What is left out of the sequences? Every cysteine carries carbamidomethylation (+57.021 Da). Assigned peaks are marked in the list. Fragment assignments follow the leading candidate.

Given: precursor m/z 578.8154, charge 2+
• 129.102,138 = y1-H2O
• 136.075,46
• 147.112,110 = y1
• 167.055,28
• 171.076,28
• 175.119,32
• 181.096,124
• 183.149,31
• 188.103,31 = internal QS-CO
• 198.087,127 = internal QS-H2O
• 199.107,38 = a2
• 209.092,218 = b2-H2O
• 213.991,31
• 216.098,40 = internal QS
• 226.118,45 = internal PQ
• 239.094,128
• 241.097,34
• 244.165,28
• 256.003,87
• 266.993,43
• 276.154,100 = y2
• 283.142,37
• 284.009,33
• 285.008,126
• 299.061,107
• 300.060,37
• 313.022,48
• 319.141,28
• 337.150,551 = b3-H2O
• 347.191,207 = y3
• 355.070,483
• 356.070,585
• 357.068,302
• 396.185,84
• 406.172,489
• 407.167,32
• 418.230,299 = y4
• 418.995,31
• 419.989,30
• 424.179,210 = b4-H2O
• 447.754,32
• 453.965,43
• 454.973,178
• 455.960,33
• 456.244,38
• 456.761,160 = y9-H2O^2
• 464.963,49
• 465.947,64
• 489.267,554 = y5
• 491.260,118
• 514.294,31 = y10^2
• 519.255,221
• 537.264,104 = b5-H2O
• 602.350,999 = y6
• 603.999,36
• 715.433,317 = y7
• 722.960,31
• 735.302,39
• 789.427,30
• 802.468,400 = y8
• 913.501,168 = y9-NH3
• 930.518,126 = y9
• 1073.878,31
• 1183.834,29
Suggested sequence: EPQSILAAAEK - 99%
PTMs: none; Bonds covered: 10 of 10; Protein: Glutathione S-transferase kappa 1 (GSTK1, Q9Y2Q3); Taxon: Homo sapiens; Order taken from the database: none

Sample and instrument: Organism of origin: Homo sapiens. Note that fragmentation was by HCD.